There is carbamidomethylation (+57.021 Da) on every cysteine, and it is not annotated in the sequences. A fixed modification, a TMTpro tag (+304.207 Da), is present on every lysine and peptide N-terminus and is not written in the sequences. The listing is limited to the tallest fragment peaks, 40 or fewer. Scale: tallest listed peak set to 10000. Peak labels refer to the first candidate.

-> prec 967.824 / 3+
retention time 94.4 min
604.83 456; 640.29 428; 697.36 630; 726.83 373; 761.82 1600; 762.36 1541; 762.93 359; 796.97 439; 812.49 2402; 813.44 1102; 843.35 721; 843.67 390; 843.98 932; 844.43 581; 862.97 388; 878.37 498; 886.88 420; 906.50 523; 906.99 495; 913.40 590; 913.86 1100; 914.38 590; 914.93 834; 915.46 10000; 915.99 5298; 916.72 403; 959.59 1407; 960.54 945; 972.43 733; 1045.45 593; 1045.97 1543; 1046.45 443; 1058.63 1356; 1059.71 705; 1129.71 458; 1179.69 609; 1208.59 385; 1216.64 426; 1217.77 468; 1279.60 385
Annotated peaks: 812.49 [y8] | 761.82 [b12^2] | 959.59 [y9] | 1058.63 [y10] | 813.44 [y8 iso1] | 913.86 [b15-H2O^2 or b15-NH3^2] | 960.54 [y9 iso1] | 843.35 [b13^2] | 1059.71 [y10 iso1] | 697.36 [b3] | 1129.71 [y11] | 1216.64 [y12] | 886.88 [b14^2] | 1208.59 [b8] | 1279.60 [b9]
Assignment: DNYPVDEAAGDAYSAVFPGIVTVAR (very likely)
PTMs: only the fixed ones
Molecular formula: C124[13C]7H198N30[15N]2O42
Share of listed intensity explained: 32%
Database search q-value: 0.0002
From protein: S-adenosyl methyltransferase (KY5_7088, A0A291QKR7)
Position in protein: 36-60

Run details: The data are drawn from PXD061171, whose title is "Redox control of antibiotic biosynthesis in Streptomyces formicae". The material is from Streptomyces formicae. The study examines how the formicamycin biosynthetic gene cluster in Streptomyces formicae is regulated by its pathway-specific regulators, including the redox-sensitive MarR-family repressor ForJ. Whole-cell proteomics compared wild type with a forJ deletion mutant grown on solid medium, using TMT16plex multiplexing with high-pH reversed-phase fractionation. Sample details: material: whole-cell biomass; medium: SFM agar; time: 5 days growth. For digestion, trypsin was used. Mass spectrometer: Orbitrap Eclipse. Fragmentation method: CID. Low-resolution MS/MS; allow 0.5 m/z on fragment masses.